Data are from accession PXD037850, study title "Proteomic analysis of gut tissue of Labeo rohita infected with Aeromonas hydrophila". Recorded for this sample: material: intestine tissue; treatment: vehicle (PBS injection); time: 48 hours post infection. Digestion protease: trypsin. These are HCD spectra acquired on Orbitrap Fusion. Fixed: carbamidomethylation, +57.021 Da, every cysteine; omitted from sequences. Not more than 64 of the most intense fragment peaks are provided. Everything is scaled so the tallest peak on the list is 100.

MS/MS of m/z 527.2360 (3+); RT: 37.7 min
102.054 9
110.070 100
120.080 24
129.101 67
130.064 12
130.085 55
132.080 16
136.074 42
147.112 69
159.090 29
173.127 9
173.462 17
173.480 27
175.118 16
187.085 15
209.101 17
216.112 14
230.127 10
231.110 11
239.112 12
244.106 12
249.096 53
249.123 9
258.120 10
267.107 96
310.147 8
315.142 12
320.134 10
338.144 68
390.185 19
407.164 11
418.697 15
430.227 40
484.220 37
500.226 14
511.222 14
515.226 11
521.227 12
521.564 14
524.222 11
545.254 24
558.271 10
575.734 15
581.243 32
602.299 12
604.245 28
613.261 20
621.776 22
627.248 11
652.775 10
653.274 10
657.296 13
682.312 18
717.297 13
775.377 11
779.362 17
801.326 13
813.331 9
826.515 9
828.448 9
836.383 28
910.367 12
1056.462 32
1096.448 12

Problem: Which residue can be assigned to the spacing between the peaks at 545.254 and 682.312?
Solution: The interval measures 137.058 and matches histidine (H), residue mass 137.059.

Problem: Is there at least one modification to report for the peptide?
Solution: Yes, acetylation on the N-terminus.

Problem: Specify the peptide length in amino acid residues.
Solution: 14 residues long.

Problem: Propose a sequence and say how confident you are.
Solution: [+42.0106]-SHAWGYGPHDGPEK (99%)

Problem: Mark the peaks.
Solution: 102.05: a1, 110.07: imm(H), 129.10: y1-18, 130.09: y1-17, 136.07: imm(Y), 147.11: y1, 159.09: imm(W), 209.10: HA internal, 216.11: WG-28 internal, 230.13: AW-28 internal, 239.11: a2, 244.11: WG internal, 249.10: b2-18, 258.12: AW internal, 267.11: b2, 310.15: a3, 315.14: AWG internal, 320.13: b3-18, 338.14: b3, 390.19: y7^2+, 407.16: GPHD internal, 418.70: y8^2+, 430.23: y4, 484.22: y13^3+, 500.23: y9^2+, 521.23: parent-18^3+, 521.56: parent-18^3+ isotope, 524.22: b4, 545.25: y5, 575.73: b10^2+, 581.24: b5, 604.25: b11^2+, 613.26: y11-17^2+, 621.78: y11^2+, 652.78: b12^2+, 653.27: b12^2+ isotope, 657.30: y12^2+, 682.31: y6, 717.30: b13^2+, 779.36: y7, 801.33: b7, 836.38: y8, 1056.46: y10